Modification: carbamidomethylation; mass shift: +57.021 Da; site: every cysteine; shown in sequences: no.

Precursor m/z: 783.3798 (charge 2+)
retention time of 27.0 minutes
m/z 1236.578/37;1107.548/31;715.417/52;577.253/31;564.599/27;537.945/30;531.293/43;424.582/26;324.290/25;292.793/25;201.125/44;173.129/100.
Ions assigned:
- 531.293: y4
- 715.417: y6 +AI
- 1107.548: y9 +NDY
- 1236.578: y10 +E
- 201.125: b2 +SL
- 173.129: a2
Match: SLEENDYAINIER - 90%
Elemental formula: C66H104N18O26
Calculated mass: 1564.7369 Da
Error: +5.2 ppm
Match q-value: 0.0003

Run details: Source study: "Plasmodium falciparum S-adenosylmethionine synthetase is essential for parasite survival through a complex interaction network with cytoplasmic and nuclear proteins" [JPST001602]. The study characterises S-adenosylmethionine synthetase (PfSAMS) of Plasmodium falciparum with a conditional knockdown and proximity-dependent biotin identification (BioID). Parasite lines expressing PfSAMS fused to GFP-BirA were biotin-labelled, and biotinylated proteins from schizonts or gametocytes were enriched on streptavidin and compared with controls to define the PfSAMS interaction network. The sample: organism: Plasmodium falciparum; strain: NF54; extract: streptavidin pull-down of biotinylated proteins; method: nanoLC-MS/MS Orbitrap Exploris 480 DDA positive mode. Protease for the digest: trypsin. How were the ions fragmented? By HCD.